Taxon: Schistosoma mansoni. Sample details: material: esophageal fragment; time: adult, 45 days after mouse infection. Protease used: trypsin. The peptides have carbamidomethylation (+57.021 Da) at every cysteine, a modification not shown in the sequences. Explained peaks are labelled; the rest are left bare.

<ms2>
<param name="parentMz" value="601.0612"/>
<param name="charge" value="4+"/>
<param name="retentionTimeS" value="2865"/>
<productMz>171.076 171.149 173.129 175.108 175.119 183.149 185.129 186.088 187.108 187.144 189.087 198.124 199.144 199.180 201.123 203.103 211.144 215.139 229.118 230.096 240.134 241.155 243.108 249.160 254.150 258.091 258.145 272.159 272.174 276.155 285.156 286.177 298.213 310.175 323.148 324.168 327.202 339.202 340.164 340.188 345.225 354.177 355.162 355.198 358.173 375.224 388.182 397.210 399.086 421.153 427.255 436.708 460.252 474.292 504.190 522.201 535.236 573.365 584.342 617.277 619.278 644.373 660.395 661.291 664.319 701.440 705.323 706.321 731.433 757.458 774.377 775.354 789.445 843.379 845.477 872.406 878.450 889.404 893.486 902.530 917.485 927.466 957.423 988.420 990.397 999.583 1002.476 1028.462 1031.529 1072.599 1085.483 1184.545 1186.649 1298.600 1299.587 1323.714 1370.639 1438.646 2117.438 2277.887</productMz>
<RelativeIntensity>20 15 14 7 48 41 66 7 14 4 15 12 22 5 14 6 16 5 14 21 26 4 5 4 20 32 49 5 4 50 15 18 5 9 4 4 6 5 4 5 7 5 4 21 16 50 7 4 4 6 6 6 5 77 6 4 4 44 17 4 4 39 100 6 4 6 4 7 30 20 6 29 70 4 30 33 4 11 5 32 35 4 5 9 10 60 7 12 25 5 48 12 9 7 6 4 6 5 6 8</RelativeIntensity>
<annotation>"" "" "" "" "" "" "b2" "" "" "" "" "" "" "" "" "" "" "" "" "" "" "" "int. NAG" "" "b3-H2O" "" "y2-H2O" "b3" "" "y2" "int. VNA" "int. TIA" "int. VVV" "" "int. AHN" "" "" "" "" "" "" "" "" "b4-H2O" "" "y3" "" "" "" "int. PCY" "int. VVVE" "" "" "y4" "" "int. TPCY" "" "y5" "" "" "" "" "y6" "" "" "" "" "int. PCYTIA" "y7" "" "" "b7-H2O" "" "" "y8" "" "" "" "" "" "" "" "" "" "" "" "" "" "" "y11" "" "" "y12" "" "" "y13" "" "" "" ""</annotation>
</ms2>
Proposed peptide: ALSTPCYTIAHNAGVNASVVVEK
Confidence: firm
Could also be: none
Modifications: only the fixed ones; Calculated mass: 2400.2107 Da; Intensity explained: 40%; Measured neutral mass: 2400.216 Da; Order not fixed by the main ion series: A1-L2, T4-A10, A13-V15, E22-K23